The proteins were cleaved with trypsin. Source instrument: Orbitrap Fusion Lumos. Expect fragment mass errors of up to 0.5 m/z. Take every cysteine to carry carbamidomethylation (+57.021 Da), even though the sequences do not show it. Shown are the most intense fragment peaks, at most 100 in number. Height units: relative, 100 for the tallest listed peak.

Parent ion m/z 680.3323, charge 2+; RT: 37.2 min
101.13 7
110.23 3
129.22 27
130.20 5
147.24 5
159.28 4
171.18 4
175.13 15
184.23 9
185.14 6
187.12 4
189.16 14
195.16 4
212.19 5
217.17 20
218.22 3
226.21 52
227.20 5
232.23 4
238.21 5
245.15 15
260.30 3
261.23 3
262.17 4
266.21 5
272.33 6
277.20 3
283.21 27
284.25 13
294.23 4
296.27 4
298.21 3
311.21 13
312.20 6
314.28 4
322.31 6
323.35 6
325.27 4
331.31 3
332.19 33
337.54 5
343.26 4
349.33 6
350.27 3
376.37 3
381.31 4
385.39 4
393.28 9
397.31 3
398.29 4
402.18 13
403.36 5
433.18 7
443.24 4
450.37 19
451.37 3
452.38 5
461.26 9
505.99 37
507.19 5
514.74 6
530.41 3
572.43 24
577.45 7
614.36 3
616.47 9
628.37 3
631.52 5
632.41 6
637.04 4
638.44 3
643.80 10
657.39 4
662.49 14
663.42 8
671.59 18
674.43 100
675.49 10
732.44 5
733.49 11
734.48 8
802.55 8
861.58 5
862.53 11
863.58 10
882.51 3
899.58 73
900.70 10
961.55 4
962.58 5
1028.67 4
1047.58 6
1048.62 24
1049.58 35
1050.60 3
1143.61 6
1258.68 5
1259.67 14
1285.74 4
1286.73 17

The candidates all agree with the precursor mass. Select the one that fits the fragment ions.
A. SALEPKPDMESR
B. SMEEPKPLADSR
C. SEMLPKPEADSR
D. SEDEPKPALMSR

D; SEDEPKPALMSR.

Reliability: near certain
What each peak is: 175.13 y1+; 189.16 a2+; 217.17 b2+; 245.15 y2-NH3+; 262.17 y2+; 314.28 b3-H2O+; 332.19 b3+; 393.28 y3+; 433.18 a4+; 443.24 b4-H2O+; 450.37 y8++; 461.26 b4+; 505.99 y9-H2O++; 572.43 y10++; 577.45 y5+; 657.39 y6-NH3+; 671.59 precursor-H2O++; 674.43 y6+; 675.49 y6+ iso1; 802.55 y7+; 882.51 y8-NH3+; 899.58 y8+; 900.70 y8+ iso1; 1028.67 y9+; 1143.61 y10+